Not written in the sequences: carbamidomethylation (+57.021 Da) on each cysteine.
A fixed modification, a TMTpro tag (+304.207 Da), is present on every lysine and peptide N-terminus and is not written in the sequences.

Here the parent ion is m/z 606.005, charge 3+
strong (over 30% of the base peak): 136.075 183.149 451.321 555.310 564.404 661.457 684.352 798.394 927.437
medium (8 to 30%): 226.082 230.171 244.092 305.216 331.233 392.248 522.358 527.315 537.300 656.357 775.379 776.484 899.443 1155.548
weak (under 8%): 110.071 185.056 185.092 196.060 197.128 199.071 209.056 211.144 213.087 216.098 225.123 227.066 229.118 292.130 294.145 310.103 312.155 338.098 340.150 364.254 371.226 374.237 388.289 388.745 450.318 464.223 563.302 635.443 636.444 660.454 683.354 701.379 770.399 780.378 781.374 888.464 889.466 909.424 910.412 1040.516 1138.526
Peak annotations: y(1) at 451.32, y(3) at 661.46, b(3) at 684.35, b(4) at 798.39, y(2) at 564.40, b(5) at 927.44, b(2) at 555.31, internal PL-CO at 183.15, imm(Y) at 136.08, y(3)^2 at 331.23, b(1) at 392.25, y(4) at 776.48, a(5) at 899.44, internal EN-H2O at 226.08, a(3) at 656.36, b(7) at 1155.55, cleaved tag at 305.22, internal EN at 244.09, a(2) at 527.32, b(2)-H2O at 537.30, a(4) at 770.40, internal DP-CO at 185.09, internal DP at 213.09, internal PL at 211.14, b(5)-NH3 at 910.41, internal EN-CO at 216.10, b(4)-NH3 at 781.37, b(5)-H2O at 909.42, b(6) at 1040.52, internal LD at 229.12, a(1) at 364.25, b(4)-H2O at 780.38, y(4)^2 at 388.75, b(7)-NH3 at 1138.53
Possible peptides:
#1 SYENELDPLK | 99%
Formula: C69[13C]14H132N14[15N]4O26 | Theoretical neutral mass: 1814.9911 Da | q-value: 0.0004 | Observed mass: 1814.993 Da | Order taken from the database: none

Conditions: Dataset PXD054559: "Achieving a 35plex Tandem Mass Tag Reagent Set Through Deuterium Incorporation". The sample material stems from Homo sapiens. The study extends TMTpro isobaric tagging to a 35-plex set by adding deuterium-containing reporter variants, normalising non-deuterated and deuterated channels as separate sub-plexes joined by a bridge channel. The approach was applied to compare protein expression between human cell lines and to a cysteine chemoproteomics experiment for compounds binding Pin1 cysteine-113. Proteins were digested with trypsin. Fragmentation by HCD.